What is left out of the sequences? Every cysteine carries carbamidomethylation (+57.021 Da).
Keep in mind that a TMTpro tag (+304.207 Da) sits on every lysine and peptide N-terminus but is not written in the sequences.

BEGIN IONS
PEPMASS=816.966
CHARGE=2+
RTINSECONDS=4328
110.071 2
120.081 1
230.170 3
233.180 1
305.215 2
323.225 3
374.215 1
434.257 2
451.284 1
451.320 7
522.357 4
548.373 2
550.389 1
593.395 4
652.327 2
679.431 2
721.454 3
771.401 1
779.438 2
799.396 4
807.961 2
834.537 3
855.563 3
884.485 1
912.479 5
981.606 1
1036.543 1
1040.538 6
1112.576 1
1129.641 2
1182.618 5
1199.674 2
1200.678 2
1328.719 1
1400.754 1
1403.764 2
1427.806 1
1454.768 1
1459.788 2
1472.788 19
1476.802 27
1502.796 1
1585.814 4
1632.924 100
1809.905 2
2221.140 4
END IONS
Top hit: EW(diox)FLQAAK, probability 0.90
Cleavages seen: 7 of 7; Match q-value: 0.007; Measured neutral mass: 1631.917 Da
Fragment ions:
m/z 1632.92: prec
m/z 451.32: y1
m/z 1040.54: b5
m/z 1182.62: b7
m/z 912.48: b4
m/z 593.40: y3
m/z 799.40: b3
m/z 522.36: y2
m/z 721.45: y4
m/z 834.54: y5
m/z 807.96: prec-H2O++
m/z 305.22: whole tag
m/z 1200.68: y7 M+1
m/z 434.26: b1
m/z 1199.67: y7
m/z 652.33: b2
m/z 771.40: a3
m/z 120.08: immonium F
m/z 981.61: y6
m/z 884.49: a4

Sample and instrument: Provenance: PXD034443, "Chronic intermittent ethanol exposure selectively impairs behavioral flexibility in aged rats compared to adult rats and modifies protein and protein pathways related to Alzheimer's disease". Species: Rattus norvegicus. Sample conditions: material: hippocampus; time: young adult (8 weeks old at start); tmt mix: ethanol gavage and water gavage rats; fraction: 15. The protein sample was treated with trypsin for digestion. Instrument = Q Exactive HF.